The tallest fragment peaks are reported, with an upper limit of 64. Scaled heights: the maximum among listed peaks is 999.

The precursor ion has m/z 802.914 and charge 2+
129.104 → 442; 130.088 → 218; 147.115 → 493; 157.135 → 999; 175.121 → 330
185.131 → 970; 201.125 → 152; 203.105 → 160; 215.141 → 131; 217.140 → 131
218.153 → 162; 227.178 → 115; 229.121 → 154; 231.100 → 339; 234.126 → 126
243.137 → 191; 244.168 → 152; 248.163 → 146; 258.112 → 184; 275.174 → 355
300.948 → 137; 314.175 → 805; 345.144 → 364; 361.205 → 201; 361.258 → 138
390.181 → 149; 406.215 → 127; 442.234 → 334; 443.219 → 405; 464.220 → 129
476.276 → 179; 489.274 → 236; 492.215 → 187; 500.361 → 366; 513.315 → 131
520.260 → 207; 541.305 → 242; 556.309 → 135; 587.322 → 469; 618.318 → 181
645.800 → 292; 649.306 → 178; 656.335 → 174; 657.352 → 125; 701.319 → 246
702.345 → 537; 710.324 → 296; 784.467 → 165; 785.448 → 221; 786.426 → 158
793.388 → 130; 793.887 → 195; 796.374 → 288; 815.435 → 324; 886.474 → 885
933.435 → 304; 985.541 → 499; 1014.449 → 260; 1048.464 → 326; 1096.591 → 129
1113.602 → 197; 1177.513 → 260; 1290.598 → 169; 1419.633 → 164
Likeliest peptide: TENFQVAIDGPASAGK (0.90)
PTMs: none
Calculated monoisotopic mass: 1603.7842 Da
Bonds covered: 10 of 15
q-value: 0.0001
From protein: Cytidylate kinase (cmk, A0AB35G0M4)
Position in protein: 2-17
Neutral mass: 1603.813 Da
Residues the ladder does not order: T1-E2, G10-S13, A14-G15
Assigned peaks: 129.104 is y1-H2O, 130.088 is y1-NH3, 147.115 is y1, 203.105 is a2, 231.100 is b2, 275.174 is y3, 345.144 is b3, 390.181 is int. NFQ, 464.220 is a4, 492.215 is b4, 587.322 is y7, 702.345 is y8, 815.435 is y9, 886.474 is y10, 985.541 is y11, 1113.602 is y12
Apparently also in the isolation window: AIELEDHFENMGAK (2+, m/z 802.39): 185.131 is b2, 218.153 is y2, 314.175 is b3, 406.215 is y4, 520.260 is y5, 649.306 is y6, 796.374 is y7, 933.435 is y8, 1048.464 is y9, 1177.513 is y10, 1290.598 is y11, 1419.633 is y12

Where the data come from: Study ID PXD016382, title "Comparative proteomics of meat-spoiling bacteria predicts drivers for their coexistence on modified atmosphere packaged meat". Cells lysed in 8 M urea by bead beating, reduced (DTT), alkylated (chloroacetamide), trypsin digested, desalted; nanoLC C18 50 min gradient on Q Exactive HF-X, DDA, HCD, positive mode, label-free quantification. Experimental condition: material: bacterial cells; medium: meat simulation medium; time: exponential growth phase. Enzymatic digestion was performed using trypsin. MS/MS on Q Exactive HF-X, fragmentation by HCD.